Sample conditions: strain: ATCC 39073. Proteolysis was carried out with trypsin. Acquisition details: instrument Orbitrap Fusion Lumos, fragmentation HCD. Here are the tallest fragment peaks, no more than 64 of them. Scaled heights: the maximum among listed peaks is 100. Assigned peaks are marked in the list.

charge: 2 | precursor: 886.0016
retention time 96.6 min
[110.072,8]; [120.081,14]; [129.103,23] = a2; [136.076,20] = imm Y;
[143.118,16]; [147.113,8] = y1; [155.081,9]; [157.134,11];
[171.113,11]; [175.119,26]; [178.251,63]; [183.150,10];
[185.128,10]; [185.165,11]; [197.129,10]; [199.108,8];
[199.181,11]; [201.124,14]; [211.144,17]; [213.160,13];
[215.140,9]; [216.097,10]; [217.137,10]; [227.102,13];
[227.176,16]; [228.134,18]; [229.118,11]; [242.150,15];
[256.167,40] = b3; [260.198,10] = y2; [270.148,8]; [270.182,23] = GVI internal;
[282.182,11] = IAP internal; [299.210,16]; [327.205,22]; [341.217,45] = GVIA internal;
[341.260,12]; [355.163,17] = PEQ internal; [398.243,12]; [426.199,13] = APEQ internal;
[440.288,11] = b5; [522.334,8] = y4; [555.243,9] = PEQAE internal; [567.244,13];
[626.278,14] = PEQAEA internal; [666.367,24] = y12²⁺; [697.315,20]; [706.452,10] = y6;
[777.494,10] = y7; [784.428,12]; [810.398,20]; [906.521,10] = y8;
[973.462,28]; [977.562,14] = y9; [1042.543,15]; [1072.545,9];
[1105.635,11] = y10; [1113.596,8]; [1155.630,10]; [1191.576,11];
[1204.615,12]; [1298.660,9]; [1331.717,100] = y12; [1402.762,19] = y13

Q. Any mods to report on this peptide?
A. No.

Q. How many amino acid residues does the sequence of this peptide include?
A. Number of residues: 17.

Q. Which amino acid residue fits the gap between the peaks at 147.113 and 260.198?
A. The interval measures 113.085 and matches leucine or isoleucine (L/I), residue mass 113.084.

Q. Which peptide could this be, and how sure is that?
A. VGVIAPEQAEAALYVLK
How sure: 0.99

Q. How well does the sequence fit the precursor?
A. Computed m/z 886.0036, giving -2.3 ppm error.

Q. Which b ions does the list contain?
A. b3 and b5.